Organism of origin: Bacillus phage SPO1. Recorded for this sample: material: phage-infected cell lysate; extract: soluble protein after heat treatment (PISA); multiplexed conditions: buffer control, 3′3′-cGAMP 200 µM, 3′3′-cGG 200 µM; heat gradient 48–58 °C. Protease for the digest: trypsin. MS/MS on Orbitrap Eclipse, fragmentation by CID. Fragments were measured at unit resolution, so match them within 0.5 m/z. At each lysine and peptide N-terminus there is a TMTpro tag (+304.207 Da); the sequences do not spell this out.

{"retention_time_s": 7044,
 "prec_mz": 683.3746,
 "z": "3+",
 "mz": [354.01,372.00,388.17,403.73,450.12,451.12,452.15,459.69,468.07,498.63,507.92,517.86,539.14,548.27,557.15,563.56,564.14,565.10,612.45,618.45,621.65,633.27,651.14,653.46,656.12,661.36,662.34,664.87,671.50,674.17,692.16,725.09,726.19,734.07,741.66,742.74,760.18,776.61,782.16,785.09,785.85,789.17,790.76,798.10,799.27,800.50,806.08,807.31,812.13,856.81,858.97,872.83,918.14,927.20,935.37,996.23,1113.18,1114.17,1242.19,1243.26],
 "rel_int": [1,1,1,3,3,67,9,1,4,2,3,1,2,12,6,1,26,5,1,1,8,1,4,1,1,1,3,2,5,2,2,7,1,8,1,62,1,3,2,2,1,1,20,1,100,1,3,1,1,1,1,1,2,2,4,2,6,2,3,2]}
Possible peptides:
1. SFSVSDSVENQIK | 0.99
PTMs: only the fixed ones
Formula: C77[13C]14H148N18[15N]4O30
Calculated mass: 2047.1083 Da
Backbone bonds with an ion: 6 of 12
Measured neutral mass: 2047.102 Da
Specificity: one end was not made by the enzyme
Residues the ladder does not order: S1-V4, S5-D6, S7-V8, N10-Q11
Fragment ions: y4++ = 403.73 | y1 = 451.12 | y1 M+1 = 452.15 | y5++ = 468.07 | b8-H2O++ = 548.27 | b8++ = 557.15 | y2 = 564.14 | y2 M+1 = 565.10 | b9++ = 621.65 | y9++ = 662.34 | b4 = 725.09 | b4 M+1 = 726.19 | b11-H2O++ or b11-NH3++ = 734.07 | b11++ = 742.74 | b12-H2O++ or b12-NH3++ = 790.76 | b12++ = 799.27 | y4 = 806.08 | b6 = 927.20 | y5 = 935.37 | b8 = 1113.18 | b8 M+1 = 1114.17 | b9 = 1242.19 | b9 M+1 = 1243.26